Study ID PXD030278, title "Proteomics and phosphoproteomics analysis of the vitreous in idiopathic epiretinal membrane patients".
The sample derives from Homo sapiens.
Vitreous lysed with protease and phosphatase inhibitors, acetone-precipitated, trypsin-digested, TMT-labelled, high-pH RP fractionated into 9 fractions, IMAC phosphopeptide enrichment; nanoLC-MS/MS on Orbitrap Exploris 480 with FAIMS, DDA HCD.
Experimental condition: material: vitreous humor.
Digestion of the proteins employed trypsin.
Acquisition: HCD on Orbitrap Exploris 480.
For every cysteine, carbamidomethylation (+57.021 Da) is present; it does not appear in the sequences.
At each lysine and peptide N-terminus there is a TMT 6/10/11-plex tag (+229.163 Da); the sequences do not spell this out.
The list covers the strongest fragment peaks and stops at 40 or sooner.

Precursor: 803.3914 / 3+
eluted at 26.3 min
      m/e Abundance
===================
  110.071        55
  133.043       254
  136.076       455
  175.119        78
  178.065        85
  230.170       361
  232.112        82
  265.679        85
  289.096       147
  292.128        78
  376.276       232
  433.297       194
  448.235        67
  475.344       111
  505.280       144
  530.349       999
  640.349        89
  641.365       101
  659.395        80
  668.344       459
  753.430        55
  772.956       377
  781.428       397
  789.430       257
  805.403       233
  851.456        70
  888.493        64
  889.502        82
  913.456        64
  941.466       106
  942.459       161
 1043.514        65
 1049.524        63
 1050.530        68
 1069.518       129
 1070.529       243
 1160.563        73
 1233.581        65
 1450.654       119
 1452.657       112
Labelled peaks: no ion series assigned
ID: unassigned